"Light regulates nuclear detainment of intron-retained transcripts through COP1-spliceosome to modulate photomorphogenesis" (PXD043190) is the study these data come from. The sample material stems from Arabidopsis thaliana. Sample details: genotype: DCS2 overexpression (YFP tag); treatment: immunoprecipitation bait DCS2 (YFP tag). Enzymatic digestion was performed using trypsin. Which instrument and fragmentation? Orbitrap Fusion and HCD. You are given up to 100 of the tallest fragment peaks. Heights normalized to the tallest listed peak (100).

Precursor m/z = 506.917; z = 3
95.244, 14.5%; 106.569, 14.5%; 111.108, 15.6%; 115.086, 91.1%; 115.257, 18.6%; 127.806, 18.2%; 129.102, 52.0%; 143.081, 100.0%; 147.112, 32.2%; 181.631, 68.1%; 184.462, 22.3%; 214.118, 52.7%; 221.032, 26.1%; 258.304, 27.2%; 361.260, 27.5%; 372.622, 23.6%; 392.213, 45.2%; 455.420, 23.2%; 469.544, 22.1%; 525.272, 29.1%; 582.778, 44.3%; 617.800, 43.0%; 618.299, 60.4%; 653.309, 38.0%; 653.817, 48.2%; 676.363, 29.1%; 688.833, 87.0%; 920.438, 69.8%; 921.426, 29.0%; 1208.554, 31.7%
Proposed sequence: AAAAADKEDGGAVSSAK (high, 90%)
Mods: none
Molecular formula: C61H103N19O26
Matched intensity: 58%
Cleavages seen: 7 of 16
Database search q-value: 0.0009
Peptide ends: one end was not made by the enzyme
Assigned peaks: [(147.112, "y1"), (392.213, "y4"), (676.363, "y8"), (920.438, "y10"), (617.800, "y13++"), (653.309, "y14++"), (688.833, "y15++"), (143.081, "b2"), (214.118, "b3"), (129.102, "y1-H2O"), (115.086, "a2"), (618.299, "y13++ iso1")]